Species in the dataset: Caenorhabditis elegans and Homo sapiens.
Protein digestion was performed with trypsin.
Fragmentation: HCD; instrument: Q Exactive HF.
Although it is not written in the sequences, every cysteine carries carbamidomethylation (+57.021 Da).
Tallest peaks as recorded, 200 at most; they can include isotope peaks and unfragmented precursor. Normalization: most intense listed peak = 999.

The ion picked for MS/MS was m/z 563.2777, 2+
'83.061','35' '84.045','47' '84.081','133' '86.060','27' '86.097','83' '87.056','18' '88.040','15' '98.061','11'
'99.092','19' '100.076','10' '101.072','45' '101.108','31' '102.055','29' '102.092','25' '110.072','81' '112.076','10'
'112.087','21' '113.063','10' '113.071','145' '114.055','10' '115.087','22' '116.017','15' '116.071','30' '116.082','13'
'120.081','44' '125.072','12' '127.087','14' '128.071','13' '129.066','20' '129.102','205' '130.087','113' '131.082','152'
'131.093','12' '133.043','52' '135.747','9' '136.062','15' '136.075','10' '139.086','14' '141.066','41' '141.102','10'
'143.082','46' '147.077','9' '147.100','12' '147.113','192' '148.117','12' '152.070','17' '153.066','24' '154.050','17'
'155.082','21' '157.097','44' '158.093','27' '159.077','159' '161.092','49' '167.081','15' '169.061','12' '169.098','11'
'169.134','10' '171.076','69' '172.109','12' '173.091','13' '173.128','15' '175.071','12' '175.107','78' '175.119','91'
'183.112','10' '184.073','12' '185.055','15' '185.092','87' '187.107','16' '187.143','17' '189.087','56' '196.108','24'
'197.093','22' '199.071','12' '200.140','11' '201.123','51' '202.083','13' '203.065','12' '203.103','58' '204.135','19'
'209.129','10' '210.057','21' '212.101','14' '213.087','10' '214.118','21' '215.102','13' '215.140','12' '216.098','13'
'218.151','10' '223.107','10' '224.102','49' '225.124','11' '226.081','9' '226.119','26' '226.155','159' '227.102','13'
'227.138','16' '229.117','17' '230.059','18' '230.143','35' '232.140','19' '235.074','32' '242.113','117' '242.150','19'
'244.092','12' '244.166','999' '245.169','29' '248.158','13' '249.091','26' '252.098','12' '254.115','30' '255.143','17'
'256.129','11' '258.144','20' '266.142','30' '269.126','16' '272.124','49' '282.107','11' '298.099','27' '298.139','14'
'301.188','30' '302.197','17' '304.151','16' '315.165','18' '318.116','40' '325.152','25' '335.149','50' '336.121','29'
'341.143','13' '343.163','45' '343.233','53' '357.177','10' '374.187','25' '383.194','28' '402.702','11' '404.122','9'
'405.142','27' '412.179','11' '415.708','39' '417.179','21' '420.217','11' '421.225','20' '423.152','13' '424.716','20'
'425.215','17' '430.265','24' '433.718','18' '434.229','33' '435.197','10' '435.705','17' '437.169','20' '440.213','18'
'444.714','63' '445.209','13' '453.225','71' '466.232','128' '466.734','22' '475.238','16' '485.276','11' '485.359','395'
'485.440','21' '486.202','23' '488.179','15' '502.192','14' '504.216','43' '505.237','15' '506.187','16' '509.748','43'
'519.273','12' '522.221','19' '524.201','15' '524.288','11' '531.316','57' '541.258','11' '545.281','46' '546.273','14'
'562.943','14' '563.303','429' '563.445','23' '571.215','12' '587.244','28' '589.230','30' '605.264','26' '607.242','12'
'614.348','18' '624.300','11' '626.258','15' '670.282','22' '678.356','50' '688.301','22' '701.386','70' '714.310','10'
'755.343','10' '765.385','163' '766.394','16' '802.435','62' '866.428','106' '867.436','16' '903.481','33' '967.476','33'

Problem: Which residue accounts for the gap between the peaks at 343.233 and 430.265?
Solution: gap=87.032; residue=serine (S); residue mass=87.032

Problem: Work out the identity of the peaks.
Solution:
y2 244.166
y1-H2O 129.102
y1 147.113
y7 765.385
y2-H2O 226.155
b2 159.077
a2 131.082
Imm-K-NH3 84.081
b3-H2O 242.113
y1-NH3 130.087
y8 866.428
y7-CH4SO 701.386
y8-CH4SO 802.435
y5 531.316
y3 343.233
y6 678.356
b4-H2O 343.163
b2-H2O 141.066
y9-CH4SO 903.481
y9 967.476
Imm-K 101.108
y2 13C 245.169
int TSM[Oxidation] 336.121
y7++ 383.194
y7-H2O++ 374.187
y4 430.265
int TTSM[Oxidation] 437.169
y8-H2O++ 424.716
y8++ 433.718
y6-CH4SO 614.348
y8-H2O++ 13C 425.215
y9-H2O++ 475.238
y8 13C 867.436
y2-NH3 227.138
y7 13C 766.394
int SM[Oxidation]TS 423.152
y1 13C 148.117

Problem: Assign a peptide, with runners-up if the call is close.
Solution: ASTTSM[Oxidation]TSVPK (99%)

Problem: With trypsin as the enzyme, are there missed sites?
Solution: No site was missed.

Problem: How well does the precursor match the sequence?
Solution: Expected m/z 563.2764; deviation +2.2 ppm.